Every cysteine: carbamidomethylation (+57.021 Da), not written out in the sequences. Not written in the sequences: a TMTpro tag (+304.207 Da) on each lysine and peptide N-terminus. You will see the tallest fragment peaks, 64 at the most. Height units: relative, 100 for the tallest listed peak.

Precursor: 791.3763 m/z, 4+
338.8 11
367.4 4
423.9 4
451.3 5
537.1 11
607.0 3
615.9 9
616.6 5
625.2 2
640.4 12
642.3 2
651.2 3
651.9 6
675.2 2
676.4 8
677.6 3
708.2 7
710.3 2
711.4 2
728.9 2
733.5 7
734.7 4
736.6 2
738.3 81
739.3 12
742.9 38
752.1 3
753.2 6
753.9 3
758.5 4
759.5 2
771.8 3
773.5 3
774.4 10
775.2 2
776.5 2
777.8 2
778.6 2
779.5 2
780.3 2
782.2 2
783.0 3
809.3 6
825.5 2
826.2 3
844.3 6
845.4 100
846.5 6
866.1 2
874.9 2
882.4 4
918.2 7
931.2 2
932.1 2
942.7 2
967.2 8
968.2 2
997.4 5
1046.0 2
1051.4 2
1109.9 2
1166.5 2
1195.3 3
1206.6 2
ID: WSTDQEDGS(ph)DQDLAGTPELGPQK
Confidence: 0.75
Other possibilities: WS(ph)TDQEDGSDQDLAGTPELGPQK (0.10)
From protein: Protein cordon-bleu (Cobl, Q5NBX1)
Residues: 507-529
Peak identities for the first candidate: 338.8 is y(3)++, 537.1 is y(7)++, 615.9 is y(9)++, 676.4 is y(3), 733.5 is y(4), 708.2 is y(11)++, 451.3 is y(1), 882.4 is b(13)-H3PO4++, 874.9 is b(12)++, 1051.4 is b(6)

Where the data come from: This one is from Mus musculus. Experimental condition: strain: Collaborative Cross strains (mixed in multiplex); material: kidney; treatment: fasted 6 hours; extract: Fe-NTA phosphopeptide enrichment; multiplexed samples: male and female mice of 58 Collaborative Cross strains plus pooled reference. Peptides were generated by digestion with Lys-C. Fragmentation | CID. Fragment tolerance: 0.5 m/z.